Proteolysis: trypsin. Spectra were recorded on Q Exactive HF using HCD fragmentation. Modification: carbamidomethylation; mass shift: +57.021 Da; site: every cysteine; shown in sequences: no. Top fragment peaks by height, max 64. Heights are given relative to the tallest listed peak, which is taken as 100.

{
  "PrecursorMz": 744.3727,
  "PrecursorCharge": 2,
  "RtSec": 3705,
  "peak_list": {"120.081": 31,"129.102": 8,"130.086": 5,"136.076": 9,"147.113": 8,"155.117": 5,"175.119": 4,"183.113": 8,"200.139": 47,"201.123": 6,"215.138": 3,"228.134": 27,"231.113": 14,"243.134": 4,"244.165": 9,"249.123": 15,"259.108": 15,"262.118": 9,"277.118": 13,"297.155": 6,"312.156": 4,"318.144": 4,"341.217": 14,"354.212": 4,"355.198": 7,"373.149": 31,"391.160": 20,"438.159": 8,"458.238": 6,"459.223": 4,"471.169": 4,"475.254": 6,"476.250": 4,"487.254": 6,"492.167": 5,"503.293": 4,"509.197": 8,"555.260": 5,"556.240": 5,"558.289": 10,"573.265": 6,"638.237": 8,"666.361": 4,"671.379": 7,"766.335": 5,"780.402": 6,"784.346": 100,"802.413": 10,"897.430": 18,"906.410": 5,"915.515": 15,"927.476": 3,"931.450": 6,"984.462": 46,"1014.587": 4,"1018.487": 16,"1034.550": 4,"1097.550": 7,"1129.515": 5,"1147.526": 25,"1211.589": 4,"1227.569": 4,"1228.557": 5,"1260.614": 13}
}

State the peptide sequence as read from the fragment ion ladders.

With m/z 744.3727 and charge 2+, the precursor has a neutral mass of 1486.731 Da.

In the y series, reading runs from the C-terminus and begins at water plus a proton (19.018):
y1 147.113: +128.095 = K
y2 244.165: +97.052 = P
y4 487.254: +243.089 = maybe D + Q, or E + N, or G + W; order not shown
y5 558.289: +71.035 = A
y6 671.379: +113.090 = L/I
y7 802.413: +131.034 = M
y8 931.450: +129.037 = E
y9 1018.487: +87.037 = S
y10 1147.526: +129.039 = E
y11 1260.614: +113.088 = L/I
From the last y ion up to MH+: 227.12 = maybe A + R, or L/I + N, or Q + V; order not shown

The b ions, taken from the N-terminus, build up from a proton (1.007):
b2 228.134: +227.127 = maybe A + R, or L/I + N, or Q + V; order not shown
b3 341.217: +113.083 = L/I

Putting the steps together: {227.127}LESEMLA{243.089}PK. This is not a full sequence. L = Leu or Ile.

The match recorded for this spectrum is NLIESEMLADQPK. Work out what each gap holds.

NL weighs 227.127, for the gap of 227.127.
DQ weighs 243.086, for the gap of 243.089.
Calculated mass 1486.734 Da; observed 1486.731 Da.

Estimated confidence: 0.99
Assigned peaks:
147.113	y1 +K
244.165	y2 +P
487.254	y4 +DQ
558.289	y5 +A
671.379	y6 +L
802.413	y7 +M
931.450	y8 +E
1018.487	y9 +S
1147.526	y10 +E
1260.614	y11 +I
228.134	b2 +NL
341.217	b3 +I
129.102	y1-H2O
130.086	y1-NH3
354.212	y3-H2O
355.198	y3-NH3
1129.515	y10-H2O
984.462	b9-NH3
200.139	a2